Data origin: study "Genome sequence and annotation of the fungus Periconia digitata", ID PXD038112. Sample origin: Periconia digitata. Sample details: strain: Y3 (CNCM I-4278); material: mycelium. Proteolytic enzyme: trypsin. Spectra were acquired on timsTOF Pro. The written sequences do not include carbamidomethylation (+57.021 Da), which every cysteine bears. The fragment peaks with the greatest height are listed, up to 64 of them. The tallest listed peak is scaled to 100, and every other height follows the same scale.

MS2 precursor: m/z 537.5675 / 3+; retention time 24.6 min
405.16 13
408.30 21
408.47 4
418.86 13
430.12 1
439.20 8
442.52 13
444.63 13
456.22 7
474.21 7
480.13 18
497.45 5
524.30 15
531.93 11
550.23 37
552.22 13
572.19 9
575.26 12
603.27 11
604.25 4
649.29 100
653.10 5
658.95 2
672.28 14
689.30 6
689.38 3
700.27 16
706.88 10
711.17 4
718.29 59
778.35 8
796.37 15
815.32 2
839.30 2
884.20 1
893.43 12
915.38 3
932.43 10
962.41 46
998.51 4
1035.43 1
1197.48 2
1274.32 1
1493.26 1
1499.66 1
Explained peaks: 649.29 -> y5+, 718.29 -> b6+, 962.41 -> b8+, 550.23 -> y4+, 700.27 -> b6-H2O+, 796.37 -> y6+, 575.26 -> a5+, 893.43 -> y7+, 603.27 -> b5+, 778.35 -> y6-H2O+, 474.21 -> b4+, 456.22 -> b4-H2O+
Proposed sequence: KDETEDPFVEMDR
Probability correct: 99%
Modifications: none; Molecular formula: C67H103N17O27S; Calculated mass: 1609.6930 Da; Error: -7.6 ppm; Matched intensity: 59%; Protein match: Nitrite reductase [NAD(P)H] (PDIGIT_LOCUS292, A0A9W4XG32); Residues whose order the peaks leave open: K1-T4, E10-R13